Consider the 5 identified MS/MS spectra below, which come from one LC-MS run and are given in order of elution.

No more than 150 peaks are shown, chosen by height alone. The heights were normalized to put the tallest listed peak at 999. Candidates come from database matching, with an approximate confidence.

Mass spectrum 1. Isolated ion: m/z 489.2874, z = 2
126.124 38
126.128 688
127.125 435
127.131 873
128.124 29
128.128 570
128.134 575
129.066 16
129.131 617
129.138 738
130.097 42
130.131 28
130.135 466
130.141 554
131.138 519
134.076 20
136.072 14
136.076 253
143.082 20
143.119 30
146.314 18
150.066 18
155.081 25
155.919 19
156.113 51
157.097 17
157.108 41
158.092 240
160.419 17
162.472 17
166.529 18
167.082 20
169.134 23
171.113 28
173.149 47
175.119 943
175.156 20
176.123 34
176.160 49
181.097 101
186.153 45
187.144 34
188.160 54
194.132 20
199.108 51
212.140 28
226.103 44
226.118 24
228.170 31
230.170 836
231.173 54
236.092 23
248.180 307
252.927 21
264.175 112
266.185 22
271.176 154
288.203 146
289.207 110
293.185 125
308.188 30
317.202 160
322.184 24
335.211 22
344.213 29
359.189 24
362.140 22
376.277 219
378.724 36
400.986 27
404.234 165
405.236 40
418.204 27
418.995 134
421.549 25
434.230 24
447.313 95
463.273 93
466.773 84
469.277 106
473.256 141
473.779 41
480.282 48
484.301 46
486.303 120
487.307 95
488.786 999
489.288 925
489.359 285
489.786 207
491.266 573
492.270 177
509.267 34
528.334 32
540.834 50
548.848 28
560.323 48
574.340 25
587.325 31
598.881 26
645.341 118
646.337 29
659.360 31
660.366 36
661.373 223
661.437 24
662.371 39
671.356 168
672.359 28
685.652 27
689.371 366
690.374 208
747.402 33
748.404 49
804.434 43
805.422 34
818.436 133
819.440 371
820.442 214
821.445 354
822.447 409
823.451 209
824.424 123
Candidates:
  [TMT6plex]-SSSPTIR via the M+1 peak (probable, 90%)
Elemental formula: C38[13C]4H74N11[15N]O14
Intensity explained: 70%
Matched peaks: 126.124 (reporter ion); 126.128 (reporter ion); 127.125 (reporter ion); 127.131 (reporter ion); 128.124 (reporter ion); 128.128 (reporter ion); 128.134 (reporter ion); 129.131 (reporter ion); 129.138 (reporter ion); 130.131 (reporter ion); 130.135 (reporter ion); 130.141 (reporter ion); 131.138 (reporter ion); 157.108 (y1-H2O); 158.092 (y1-NH3); 175.119 (y1); 176.123 (y1 13C); 230.170 (intact tag); 231.173 (intact tag 13C); 271.176 (y2-NH3); 288.203 (y2); 317.202 (b1); 404.234 (b2); 405.236 (b2 13C); 463.273 (a3); 469.277 (y4-NH3); 473.256 (b3-H2O); 486.303 (y4); 488.786 (p++); 489.288 (p++ 13C); 489.786 (p++ 13C2); 491.266 (b3); 492.270 (b3 13C); 660.366 (y6); 661.373 (a5); 662.371 (a5 13C); 671.356 (b5-H2O); 672.359 (b5-H2O 13C); 689.371 (b5); 690.374 (b5 13C)

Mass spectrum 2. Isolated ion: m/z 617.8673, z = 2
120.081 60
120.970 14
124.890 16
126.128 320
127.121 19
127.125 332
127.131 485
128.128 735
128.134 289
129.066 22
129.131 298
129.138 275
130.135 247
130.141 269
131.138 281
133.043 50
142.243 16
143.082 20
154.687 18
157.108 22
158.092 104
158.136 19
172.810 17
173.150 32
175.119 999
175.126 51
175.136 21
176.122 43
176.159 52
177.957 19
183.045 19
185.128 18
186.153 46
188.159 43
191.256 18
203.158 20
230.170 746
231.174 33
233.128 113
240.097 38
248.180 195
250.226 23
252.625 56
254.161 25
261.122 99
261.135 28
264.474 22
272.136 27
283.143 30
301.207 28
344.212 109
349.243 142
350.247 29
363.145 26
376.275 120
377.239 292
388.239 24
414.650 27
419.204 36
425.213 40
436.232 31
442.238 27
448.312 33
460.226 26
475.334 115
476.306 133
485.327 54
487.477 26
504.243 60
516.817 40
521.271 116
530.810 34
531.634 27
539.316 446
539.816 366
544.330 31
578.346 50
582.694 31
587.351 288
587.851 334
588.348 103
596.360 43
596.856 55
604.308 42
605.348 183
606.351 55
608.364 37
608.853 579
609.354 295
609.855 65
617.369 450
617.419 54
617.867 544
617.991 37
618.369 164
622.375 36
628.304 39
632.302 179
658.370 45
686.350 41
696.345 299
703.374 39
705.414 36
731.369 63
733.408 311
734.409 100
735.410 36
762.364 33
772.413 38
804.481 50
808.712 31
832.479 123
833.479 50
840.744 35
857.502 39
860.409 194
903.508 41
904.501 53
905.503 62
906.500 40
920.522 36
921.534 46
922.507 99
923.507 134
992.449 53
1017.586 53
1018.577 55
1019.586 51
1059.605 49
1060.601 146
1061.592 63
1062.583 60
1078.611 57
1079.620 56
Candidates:
  [TMT6plex]-FVEQVARR via the M+1 peak (confident, 99%)
Elemental formula: C52[13C]4H93N16[15N]O14
Intensity explained: 61%
Matched peaks: 120.081 (F immonium); 126.128 (reporter ion); 127.121 (reporter ion); 127.125 (reporter ion); 127.131 (reporter ion); 128.128 (reporter ion); 128.134 (reporter ion); 129.131 (reporter ion); 129.138 (reporter ion); 130.135 (reporter ion); 130.141 (reporter ion); 131.138 (reporter ion); 157.108 (y1-H2O); 158.092 (y1-NH3); 175.119 (y1); 176.122 (y1 13C); 230.170 (intact tag); 231.174 (intact tag 13C); 349.243 (a1); 350.247 (a1 13C); 377.239 (b1); 448.312 (a2); 476.306 (b2); 605.348 (b3); 606.351 (b3 13C); 608.364 (p-H2O++); 608.853 (p-NH3++); 609.354 (p-NH3++ 13C); 609.855 (p-NH3++ 13C2); 617.369 (p++); 617.867 (p++ 13C); 618.369 (p++ 13C2); 705.414 (a4); 733.408 (b4); 734.409 (b4 13C); 735.410 (b4 13C2); 804.481 (a5); 832.479 (b5); 833.479 (b5 13C); 857.502 (y7); 903.508 (b6); 1059.605 (b7); 1060.601 (b7 13C)

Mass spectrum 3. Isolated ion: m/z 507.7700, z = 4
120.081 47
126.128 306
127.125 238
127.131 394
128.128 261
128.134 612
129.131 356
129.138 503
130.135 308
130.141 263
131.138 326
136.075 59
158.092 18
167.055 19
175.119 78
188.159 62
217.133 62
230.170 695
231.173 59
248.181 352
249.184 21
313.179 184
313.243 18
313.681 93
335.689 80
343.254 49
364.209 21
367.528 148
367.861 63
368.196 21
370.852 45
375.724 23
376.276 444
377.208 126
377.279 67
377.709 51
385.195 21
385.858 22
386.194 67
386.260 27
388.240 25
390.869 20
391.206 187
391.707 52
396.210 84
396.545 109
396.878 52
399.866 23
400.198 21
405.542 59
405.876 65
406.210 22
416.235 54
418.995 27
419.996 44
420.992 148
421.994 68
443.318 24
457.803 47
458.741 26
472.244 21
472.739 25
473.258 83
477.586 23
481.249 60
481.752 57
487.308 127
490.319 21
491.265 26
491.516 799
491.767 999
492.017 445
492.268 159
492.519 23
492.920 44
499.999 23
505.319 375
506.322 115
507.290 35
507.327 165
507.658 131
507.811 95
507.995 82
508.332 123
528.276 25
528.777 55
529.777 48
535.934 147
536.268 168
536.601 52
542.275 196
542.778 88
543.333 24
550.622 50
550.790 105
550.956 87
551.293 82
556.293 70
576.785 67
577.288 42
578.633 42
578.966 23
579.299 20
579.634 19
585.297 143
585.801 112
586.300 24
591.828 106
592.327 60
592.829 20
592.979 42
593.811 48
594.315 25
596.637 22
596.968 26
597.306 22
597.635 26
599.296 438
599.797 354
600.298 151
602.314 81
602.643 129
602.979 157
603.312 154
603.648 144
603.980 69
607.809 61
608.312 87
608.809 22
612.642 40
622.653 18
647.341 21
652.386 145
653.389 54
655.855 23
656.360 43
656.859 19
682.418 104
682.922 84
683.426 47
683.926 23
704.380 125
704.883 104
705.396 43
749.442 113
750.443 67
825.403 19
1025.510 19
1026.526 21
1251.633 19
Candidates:
  [TMT6plex]-GEGM[Oxidation]PQYRNPFEK[TMT6plex] via the M+1 peak (probable, 90%)
Elemental formula: C84[13C]8H141N21[15N]2O26S
Intensity explained: 54%
Matched peaks: 120.081 (F immonium); 126.128 (reporter ion); 127.125 (reporter ion); 127.131 (reporter ion); 128.128 (reporter ion); 128.134 (reporter ion); 129.131 (reporter ion); 129.138 (reporter ion); 130.135 (reporter ion); 130.141 (reporter ion); 131.138 (reporter ion); 136.075 (Y immonium); 230.170 (intact tag); 231.173 (intact tag 13C); 376.276 (y1); 377.279 (y1 13C); 388.240 (a2); 416.235 (b2); 473.258 (b3); 487.308 (y2-H2O); 491.516 (p-CH4SO++++); 491.767 (p-CH4SO++++ 13C); 492.017 (p-CH4SO++++ 13C2); 492.268 (p-CH4SO++++ 13C3); 505.319 (y2); 506.322 (y2 13C); 556.293 (b4-CH4SO); 591.828 (y7++); 592.327 (y7++ 13C); 592.829 (y7++ 13C2); 647.341 (y8-NH3++); 652.386 (y3); 653.389 (y3 13C); 655.855 (y8++); 656.360 (y8++ 13C); 656.859 (y8++ 13C2); 704.380 (y9++); 704.883 (y9++ 13C); 749.442 (y4); 750.443 (y4 13C)

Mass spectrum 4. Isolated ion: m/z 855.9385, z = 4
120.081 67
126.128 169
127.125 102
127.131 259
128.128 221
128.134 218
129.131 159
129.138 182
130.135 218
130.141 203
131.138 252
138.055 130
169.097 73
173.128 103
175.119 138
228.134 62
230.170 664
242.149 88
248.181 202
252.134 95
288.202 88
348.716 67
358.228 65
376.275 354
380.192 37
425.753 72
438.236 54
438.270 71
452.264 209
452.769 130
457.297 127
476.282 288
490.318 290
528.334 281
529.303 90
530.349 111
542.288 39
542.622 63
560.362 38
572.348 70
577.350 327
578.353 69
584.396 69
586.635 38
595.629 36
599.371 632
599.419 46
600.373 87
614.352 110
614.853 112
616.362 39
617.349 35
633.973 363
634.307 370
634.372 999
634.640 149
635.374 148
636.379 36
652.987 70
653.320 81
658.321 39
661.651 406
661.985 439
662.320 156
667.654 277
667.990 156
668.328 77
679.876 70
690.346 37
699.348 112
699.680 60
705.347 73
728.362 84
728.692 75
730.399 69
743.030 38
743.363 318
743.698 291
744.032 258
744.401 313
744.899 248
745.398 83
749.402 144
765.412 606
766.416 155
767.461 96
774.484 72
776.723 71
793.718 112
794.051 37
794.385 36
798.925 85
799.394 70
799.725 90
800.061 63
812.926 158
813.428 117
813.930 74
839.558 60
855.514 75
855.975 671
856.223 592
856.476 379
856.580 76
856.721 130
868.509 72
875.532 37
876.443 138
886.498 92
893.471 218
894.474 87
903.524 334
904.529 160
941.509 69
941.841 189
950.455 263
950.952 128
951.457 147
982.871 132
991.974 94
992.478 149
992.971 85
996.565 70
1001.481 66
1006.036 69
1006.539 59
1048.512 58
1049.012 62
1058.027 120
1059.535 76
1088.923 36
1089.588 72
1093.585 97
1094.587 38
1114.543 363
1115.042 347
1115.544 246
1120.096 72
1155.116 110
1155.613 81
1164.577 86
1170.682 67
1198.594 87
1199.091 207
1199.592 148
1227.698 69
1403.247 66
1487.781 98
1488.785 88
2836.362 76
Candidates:
  [TMT6plex]-RQIFEPGLGMEHC[Carbamidomethyl]DTLNVSLQMGSNK[TMT6plex] via the M+1 peak (confident, 99%)
Elemental formula: C140[13C]8H241N39[15N]2O45S3
Intensity explained: 62%
Matched peaks: 120.081 (F immonium); 126.128 (reporter ion); 127.125 (reporter ion); 127.131 (reporter ion); 128.128 (reporter ion); 128.134 (reporter ion); 129.131 (reporter ion); 129.138 (reporter ion); 130.135 (reporter ion); 130.141 (reporter ion); 131.138 (reporter ion); 228.134 (LN internal); 230.170 (intact tag); 242.149 (QI internal); 376.275 (y1); 438.236 (y6-H2O++); 452.264 (b5++); 452.769 (b5++ 13C); 490.318 (y2); 529.303 (b7++); 542.288 (b12+++); 542.622 (b12+++ 13C); 577.350 (y3); 578.353 (y3 13C); 595.629 (b13+++); 599.419 (a3); 614.352 (b9++); 614.853 (b9++ 13C); 616.362 (y4-H2O); 617.349 (y4-NH3); 633.973 (b14+++); 634.307 (b14+++ 13C); 634.372 (y4); 634.640 (b14+++ 13C2); 635.374 (y4 13C); 636.379 (y4 13C2); 667.654 (b15+++); 667.990 (b15+++ 13C); 668.328 (b15+++ 13C2); 679.876 (b10++); 705.347 (b16+++); 743.363 (b17+++); 743.698 (b17+++ 13C); 744.032 (b17+++ 13C2); 744.401 (b11++); 744.899 (b11++ 13C); 745.398 (b11++ 13C2); 765.412 (y5); 766.416 (y5 13C); 774.484 (b4); 812.926 (b12++); 813.428 (b12++ 13C); 813.930 (b12++ 13C2); 875.532 (a5); 876.443 (y6-NH3); 886.498 (b5-NH3); 893.471 (y6); 894.474 (y6 13C); 903.524 (b5); 904.529 (b5 13C); 950.455 (b14++); 950.952 (b14++ 13C); 951.457 (b14++ 13C2); 991.974 (b15-H2O++); 992.478 (b15-H2O++ 13C); 992.971 (b15-H2O++ 13C2); 1048.512 (b16-H2O++); 1049.012 (b16-H2O++ 13C); 1093.585 (y8); 1094.587 (y8 13C); 1114.543 (b17++); 1115.042 (b17++ 13C); 1115.544 (b17++ 13C2); 1170.682 (b8); 1198.594 (b19-H2O++); 1199.091 (b19-H2O++ 13C); 1199.592 (b19-H2O++ 13C2); 1227.698 (b9); 1487.781 (b11); 1488.785 (b11 13C)

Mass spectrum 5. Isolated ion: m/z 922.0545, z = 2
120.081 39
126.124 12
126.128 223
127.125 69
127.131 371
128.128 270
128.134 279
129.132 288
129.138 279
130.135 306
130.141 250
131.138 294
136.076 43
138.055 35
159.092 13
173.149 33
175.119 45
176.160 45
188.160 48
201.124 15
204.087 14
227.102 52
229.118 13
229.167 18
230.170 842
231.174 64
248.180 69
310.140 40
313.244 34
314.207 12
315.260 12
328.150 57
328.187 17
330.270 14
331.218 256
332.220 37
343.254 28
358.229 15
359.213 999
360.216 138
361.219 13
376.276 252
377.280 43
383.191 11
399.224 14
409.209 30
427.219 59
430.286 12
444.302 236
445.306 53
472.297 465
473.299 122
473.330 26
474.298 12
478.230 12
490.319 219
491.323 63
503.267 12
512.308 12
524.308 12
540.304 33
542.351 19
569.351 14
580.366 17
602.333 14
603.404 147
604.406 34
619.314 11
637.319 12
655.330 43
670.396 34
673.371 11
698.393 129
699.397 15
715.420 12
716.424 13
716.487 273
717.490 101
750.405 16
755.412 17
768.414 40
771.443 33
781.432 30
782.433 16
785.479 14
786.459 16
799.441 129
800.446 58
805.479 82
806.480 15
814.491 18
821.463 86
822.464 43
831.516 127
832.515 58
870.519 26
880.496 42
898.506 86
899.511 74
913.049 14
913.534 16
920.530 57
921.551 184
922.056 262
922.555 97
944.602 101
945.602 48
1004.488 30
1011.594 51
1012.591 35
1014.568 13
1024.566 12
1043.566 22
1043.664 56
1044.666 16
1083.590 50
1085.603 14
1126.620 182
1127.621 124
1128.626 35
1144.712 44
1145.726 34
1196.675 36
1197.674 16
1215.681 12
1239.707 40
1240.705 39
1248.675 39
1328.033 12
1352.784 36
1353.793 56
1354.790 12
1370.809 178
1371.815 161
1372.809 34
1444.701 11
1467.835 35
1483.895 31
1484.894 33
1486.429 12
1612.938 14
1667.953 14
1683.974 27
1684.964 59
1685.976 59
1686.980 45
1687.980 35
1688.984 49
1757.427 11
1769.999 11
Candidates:
  [TMT6plex]-ELPETVIDLLNK[TMT6plex] via the M+1 peak (confident, 99%)
Elemental formula: C78[13C]8H146N16[15N]2O25
Intensity explained: 85%
Matched peaks: 126.124 (reporter ion); 126.128 (reporter ion); 127.125 (reporter ion); 127.131 (reporter ion); 128.128 (reporter ion); 128.134 (reporter ion); 129.132 (reporter ion); 129.138 (reporter ion); 130.135 (reporter ion); 130.141 (reporter ion); 131.138 (reporter ion); 201.124 (TV internal); 227.102 (PE internal); 229.118 (ID internal); 230.170 (intact tag); 231.174 (intact tag 13C); 310.140 (PET-H2O internal); 314.207 (TVI internal); 328.150 (PET internal); 328.187 (VID internal); 331.218 (a1); 332.220 (a1 13C); 359.213 (b1); 360.216 (b1 13C); 361.219 (b1 13C2); 376.276 (y1); 377.280 (y1 13C); 427.219 (PETV internal); 444.302 (a2); 445.306 (a2 13C); 472.297 (b2); 473.299 (b2 13C); 474.298 (b2 13C2); 490.319 (y2); 491.323 (y2 13C); 540.304 (PETVI internal); 569.351 (b3); 603.404 (y3); 604.406 (y3 13C); 655.330 (PETVID internal); 670.396 (a4); 698.393 (b4); 699.397 (b4 13C); 716.487 (y4); 717.490 (y4 13C); 771.443 (a5); 781.432 (b5-H2O); 782.433 (b5-H2O 13C); 799.441 (b5); 800.446 (b5 13C); 814.491 (y5-NH3); 831.516 (y5); 832.515 (y5 13C); 870.519 (a6); 880.496 (b6-H2O); 898.506 (b6); 899.511 (b6 13C); 913.049 (p-NH3++); 921.551 (p++); 922.056 (p++ 13C); 922.555 (p++ 13C2); 944.602 (y6); 945.602 (y6 13C); 1011.594 (b7); 1012.591 (b7 13C); 1043.664 (y7); 1044.666 (y7 13C); 1126.620 (b8); 1127.621 (b8 13C); 1128.626 (b8 13C2); 1144.712 (y8); 1239.707 (b9); 1240.705 (b9 13C); 1352.784 (b10); 1353.793 (y10-NH3); 1354.790 (y10-NH3 13C); 1370.809 (y10); 1371.815 (y10 13C); 1372.809 (y10 13C2); 1483.895 (y11); 1484.894 (y11 13C)

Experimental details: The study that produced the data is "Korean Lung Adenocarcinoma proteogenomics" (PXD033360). The origin of the sample is Homo sapiens. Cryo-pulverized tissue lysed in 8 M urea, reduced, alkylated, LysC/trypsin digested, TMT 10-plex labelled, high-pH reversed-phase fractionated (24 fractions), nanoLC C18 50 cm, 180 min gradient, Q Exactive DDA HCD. Experimental condition: material: lung tissue; clinical group: never-smoker lung adenocarcinoma without EGFR or ALK alteration; extract: tryptic peptides, high-pH reversed-phase fraction, global proteome; fraction: 3. Protein cleavage by trypsin. Acquired on Q Exactive with HCD.